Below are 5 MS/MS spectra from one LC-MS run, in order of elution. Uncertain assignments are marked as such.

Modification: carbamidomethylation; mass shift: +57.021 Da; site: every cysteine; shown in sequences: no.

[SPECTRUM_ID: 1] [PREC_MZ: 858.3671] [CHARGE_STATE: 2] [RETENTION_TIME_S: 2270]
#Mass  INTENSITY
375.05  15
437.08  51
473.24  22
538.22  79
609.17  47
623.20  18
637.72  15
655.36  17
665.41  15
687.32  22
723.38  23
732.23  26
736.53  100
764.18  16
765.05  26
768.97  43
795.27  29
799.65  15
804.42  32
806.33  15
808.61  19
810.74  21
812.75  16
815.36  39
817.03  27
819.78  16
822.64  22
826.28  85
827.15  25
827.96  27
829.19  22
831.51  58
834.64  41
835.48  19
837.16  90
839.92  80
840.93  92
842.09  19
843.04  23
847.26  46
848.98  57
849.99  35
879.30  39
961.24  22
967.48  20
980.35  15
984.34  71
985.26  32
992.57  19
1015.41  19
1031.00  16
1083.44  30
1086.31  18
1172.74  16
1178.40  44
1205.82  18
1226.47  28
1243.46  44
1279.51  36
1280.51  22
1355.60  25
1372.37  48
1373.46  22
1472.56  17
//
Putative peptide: MIVECVM[Oxidation]NNATCTR[Deamidated]
Estimated confidence: 40%
Close rivals: MIVECVM[Oxidation]NN[Deamidated]ATCTR [10%]
The peaks do not settle the modification site.
Peak annotations (first sequence):
736.53  y12^2
837.16  y7
538.22  y4
984.34  y8
848.98  precursor-H2O^2
437.08  y3
1372.37  y11
609.17  y5
1243.46  y10
1178.40  b10
879.30  b7
1279.51  b11
985.26  y8+i
1083.44  y9
732.23  b6
723.38  y6
473.24  b4
1280.51  b11+i
1373.46  y11+i

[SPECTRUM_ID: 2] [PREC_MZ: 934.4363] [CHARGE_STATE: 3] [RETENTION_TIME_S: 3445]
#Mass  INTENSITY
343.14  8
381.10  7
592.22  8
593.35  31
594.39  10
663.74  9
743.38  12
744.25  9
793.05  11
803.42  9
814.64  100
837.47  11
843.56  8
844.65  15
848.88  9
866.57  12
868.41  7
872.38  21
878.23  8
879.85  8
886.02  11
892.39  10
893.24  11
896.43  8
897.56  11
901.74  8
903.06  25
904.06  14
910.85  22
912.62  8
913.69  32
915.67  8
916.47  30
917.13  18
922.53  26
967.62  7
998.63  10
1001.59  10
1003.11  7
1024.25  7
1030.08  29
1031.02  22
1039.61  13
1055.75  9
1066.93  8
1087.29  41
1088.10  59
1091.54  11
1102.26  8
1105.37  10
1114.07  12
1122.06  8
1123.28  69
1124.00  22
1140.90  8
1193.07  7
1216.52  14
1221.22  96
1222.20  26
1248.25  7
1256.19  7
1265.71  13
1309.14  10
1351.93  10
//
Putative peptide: VSSSPVAN[Deamidated]GM[Oxidation]ASGSSTVSFSHTLPDFSK
Estimated confidence: 90%
Elemental formula: C119H185N31O45S
Bond coverage: 12 of 27
Organism: Mus musculus
Peak annotations:
814.64  y24^3
1221.22  y24^2
1123.28  y22^2
1087.29  y21^2
593.35  y5
1030.08  y20^2
1039.61  b22-H2O^2
1265.71  y11
743.38  b8
886.02  b19^2
1105.37  b12 or b23^2
594.39  y5+i
892.39  y17^2
1351.93  y27^2
1001.59  y19^2 or b11-NH3
803.42  b18-H2O^2
848.88  y16^2
901.74  y27^3
843.56  y25^3
343.14  b4-H2O
381.10  y3

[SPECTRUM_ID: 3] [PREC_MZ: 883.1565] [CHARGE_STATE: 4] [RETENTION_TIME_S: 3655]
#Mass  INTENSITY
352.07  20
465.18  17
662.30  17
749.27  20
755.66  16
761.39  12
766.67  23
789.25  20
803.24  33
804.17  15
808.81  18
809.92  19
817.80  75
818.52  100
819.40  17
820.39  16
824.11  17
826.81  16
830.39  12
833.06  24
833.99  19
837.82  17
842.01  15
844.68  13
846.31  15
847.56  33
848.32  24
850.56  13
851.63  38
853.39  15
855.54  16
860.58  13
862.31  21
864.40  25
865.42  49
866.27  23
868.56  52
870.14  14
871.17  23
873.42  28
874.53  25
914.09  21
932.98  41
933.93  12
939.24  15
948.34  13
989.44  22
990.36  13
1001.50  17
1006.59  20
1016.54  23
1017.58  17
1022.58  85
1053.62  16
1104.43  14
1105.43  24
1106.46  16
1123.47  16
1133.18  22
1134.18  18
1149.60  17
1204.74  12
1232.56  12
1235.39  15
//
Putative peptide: MGYLPVQTVLEGDNM[Oxidation]ETPASSPQLSHDDTHSR as its M+1 isotope
Estimated confidence: 85%
Elemental formula: C147H230N42O55S2
Bond coverage: 9 of 31
Organism: Mus musculus
Peak annotations:
1022.58  y28^3
817.80  y15^2
868.56  y16^2
932.98  y17^2
847.56  y23^3
873.42  b8-NH3
989.44  b9
352.07  b3
789.25  b7
1006.59  y18^2
465.18  b4
1149.60  y21^2
990.36  b9+i

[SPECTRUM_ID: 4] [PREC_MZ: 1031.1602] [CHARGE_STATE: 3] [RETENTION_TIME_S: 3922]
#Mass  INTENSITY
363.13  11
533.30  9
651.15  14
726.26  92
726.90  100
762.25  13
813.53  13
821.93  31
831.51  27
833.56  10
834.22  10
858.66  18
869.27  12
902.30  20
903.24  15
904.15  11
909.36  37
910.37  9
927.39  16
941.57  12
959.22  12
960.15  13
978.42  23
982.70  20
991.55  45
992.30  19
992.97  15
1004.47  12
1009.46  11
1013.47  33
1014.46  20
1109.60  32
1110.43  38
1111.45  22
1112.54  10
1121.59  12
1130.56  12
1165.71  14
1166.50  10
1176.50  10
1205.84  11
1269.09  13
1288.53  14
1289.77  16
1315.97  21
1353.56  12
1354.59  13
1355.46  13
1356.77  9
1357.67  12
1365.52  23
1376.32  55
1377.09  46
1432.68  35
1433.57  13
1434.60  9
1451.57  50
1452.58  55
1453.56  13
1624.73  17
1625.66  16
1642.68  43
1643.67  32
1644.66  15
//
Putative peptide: VITNQYNSPTGLYSSENISNFN[Deamidated]NAVESK
Estimated confidence: 45%
Close rivals: VITNQYNSPTGLYSSENISNFNN[Deamidated]AVESK [40%]
The peaks do not settle the modification site.
Organism: Mus musculus
Peak annotations (first sequence):
726.26  b13^2
1452.58  b13+i
1451.57  b13
991.55  b18^2
1110.43  y10
909.36  y8
1365.52  b25^2
978.42  y18-H2O^2
1111.45  y10+i
1315.97  b24^2
902.30  y16^2 or b8-H2O
1288.53  b12
1165.71  b21^2
762.25  y7
813.53  b15^2
959.22  y17^2
363.13  y3
533.30  y5
910.37  y8+i

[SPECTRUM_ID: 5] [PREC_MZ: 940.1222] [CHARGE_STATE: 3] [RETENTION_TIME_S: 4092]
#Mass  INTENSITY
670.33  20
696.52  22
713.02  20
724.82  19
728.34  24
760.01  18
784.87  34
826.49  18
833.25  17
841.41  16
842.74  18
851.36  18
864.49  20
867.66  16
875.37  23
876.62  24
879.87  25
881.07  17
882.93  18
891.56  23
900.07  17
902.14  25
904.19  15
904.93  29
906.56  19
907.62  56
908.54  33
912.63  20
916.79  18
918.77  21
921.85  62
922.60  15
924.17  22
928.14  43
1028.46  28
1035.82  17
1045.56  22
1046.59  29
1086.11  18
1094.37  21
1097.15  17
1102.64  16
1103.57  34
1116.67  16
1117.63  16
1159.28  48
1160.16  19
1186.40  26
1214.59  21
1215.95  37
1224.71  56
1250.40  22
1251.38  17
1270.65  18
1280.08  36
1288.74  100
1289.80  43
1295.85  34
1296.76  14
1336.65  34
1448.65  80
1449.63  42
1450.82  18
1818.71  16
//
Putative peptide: LKEEIDLLNRDLDDMEDENEQLK as its M+1 isotope
Estimated confidence: 50%
Close rivals: LKEEIDLLN[Deamidated]RDLDDMEDENEQLK [50%]
A deamidated peptide is hard to tell from a heavier isotope of the unmodified one.
Organism: Mus musculus
Peak annotations (first sequence):
1288.74  y21^2
1224.71  b10
907.62  b15^2
1159.28  y19^2
1215.95  b20^2
1280.08  b21^2
784.87  b13^2
728.34  b6
875.37  y7
1250.40  y10
1045.56  y17^2
670.33  b11^2
1270.65  b21-H2O^2
1251.38  y10+i
841.41  b7

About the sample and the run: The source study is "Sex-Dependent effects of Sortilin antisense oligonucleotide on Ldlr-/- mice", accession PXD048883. Sample source (organism): Mus musculus. The sample: material: aortic arch; genotype: Ldlr knockout; medium: high-fat diet; time: 15 weeks of treatment; treatment: control antisense oligonucleotide (ASO-CT). Protein cleavage by trypsin. Instrument used: Orbitrap Fusion Lumos. Fragmentation used: CID. MS2 resolution: low (0.5 m/z tolerance).